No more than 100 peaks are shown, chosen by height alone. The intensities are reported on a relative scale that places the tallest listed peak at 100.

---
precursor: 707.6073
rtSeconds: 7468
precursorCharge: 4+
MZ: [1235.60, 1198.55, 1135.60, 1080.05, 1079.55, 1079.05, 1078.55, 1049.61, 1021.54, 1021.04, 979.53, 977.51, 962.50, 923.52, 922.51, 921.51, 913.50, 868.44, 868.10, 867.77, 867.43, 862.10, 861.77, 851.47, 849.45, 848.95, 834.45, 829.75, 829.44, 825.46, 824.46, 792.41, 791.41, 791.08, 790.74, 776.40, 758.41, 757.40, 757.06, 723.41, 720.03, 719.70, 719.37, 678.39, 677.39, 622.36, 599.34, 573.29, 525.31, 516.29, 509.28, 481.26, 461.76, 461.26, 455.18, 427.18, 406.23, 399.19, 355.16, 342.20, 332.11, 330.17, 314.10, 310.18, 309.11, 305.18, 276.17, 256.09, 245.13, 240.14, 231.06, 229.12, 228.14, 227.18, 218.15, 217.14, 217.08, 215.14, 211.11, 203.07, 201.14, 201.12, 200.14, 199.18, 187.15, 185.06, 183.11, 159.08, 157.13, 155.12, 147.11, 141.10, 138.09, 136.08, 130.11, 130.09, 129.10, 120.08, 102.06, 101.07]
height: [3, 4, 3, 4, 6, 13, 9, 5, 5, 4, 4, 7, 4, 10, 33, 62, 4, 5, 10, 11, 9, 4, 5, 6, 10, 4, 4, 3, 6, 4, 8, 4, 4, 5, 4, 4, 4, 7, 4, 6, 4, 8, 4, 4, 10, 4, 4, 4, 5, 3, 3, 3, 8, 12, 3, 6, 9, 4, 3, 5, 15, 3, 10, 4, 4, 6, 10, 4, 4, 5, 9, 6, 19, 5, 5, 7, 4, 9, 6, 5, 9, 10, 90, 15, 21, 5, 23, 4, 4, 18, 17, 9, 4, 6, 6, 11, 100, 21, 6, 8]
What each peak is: 147.11 [y1]; 218.15 [y2]; 305.18 [y3]; 406.23 [y4]; 677.39 [y7]; 824.46 [y8]; 921.51 [y9]; 461.26 [y9++]; 1049.61 [y10]; 525.31 [y10++]; 792.41 [y14++]; 848.95 [y15++]; 1021.04 [y18++]; 1078.55 [y19++]; 719.37 [y19+++]; 757.06 [y20+++]; 790.74 [y21+++]; 867.43 [y23+++]; 228.14 [b2]; 129.10 [y1-H2O]; 130.09 [y1-NH3]; 201.12 [y2-NH3]; 211.11 [b2-NH3]; 200.14 [a2]; 159.08 [int GT]; 185.06 [int DS-H2O]; 187.15 [int TI-CO]; 203.07 [int DS]; 215.14 [int TI]; 217.08 [int DT]; 217.14 [int PF-CO]; 229.12 [int LD]; 231.06 [int DD]; 245.13 [int PF]; 276.17 [int FK]; 314.10 [int DDT-H2O]; 330.17 [int DTI]; 332.11 [int DDT]; 516.29 [int PFGTI]; 102.06 [immonium E]; 120.08 [immonium F]; 130.11 [y1-H2O M+1]; 201.14 [a2 M+1]; 461.76 [y9++ M+1]; 678.39 [y7 M+1]; 719.70 [y19+++ M+1]; 720.03 [y19+++ M+2]; 757.40 [y20+++ M+1]; 791.08 [y21+++ M+1]; 791.41 [y21+++ M+2]; 825.46 [y8 M+1]; 867.77 [y23+++ M+1]; 868.10 [y23+++ M+2]; 868.44 [y23+++ M+3]; 922.51 [y9 M+1]; 923.52 [y9 M+2]; 1021.54 [y18++ M+1]; 1079.05 [y19++ M+1]; 1079.55 [y19++ M+2]; 1080.05 [y19++ M+3]
Leading candidate: NLDDTIDSEKLEEEFKPFGTITSAK
Probability: 0.99
Formula: C124H195N29O46
Monoisotopic mass: 2826.3811 Da
Intensity explained: 76%
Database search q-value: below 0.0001
From protein: Polyadenylate-binding protein, cytoplasmic and nuclear (PAB1, Q5AI15)
Position in protein: 342-366
Organism: Candida albicans
Precursor neutral mass: 2826.400 Da
Order not fixed by the main ion series: N1-L2, S8-K10, E12-F15, G19-I21

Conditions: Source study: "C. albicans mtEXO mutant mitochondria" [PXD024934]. The material is from Candida albicans. Recorded for this sample: material: isolated mitochondria; extract: FASP trypsin digest. Cleavage enzyme: trypsin. How were the spectra acquired? On LTQ Orbitrap Elite, using HCD.